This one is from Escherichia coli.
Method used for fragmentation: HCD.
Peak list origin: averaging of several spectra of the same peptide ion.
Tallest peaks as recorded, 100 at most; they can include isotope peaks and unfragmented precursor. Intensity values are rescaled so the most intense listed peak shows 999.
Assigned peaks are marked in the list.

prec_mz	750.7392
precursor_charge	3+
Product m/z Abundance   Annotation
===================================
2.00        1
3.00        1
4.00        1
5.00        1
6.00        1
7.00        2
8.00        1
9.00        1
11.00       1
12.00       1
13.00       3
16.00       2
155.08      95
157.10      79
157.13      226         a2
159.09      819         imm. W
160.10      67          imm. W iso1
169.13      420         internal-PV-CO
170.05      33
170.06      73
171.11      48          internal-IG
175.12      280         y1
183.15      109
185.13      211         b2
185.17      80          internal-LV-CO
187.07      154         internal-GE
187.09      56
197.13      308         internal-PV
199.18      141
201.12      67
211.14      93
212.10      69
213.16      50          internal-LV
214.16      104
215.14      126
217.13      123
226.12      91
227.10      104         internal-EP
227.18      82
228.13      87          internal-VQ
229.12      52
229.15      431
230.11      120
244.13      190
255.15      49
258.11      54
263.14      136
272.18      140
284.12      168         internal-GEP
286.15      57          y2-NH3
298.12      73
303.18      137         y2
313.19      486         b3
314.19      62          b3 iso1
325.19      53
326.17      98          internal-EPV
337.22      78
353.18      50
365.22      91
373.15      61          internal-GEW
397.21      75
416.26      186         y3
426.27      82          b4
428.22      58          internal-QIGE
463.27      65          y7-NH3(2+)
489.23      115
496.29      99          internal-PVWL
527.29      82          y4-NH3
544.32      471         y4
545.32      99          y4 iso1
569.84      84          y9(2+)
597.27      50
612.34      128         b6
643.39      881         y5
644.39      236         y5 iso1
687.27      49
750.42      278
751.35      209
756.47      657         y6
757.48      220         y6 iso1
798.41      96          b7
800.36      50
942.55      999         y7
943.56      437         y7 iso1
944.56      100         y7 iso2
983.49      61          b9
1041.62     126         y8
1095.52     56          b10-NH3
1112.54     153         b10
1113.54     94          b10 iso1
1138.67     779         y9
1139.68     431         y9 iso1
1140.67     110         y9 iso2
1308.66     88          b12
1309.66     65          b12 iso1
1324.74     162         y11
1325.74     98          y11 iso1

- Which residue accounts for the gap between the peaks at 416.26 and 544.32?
  The spacing of 128.06 matches glutamine (Q), whose residue mass is 128.06.

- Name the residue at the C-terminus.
  Arginine (R).

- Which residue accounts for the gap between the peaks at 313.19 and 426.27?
  The peaks are 113.08 apart, matching leucine or isoleucine (L/I) with residue mass 113.08.

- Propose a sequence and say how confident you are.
  ALQIGEWQGEPVWLVQLQR (high, 99%)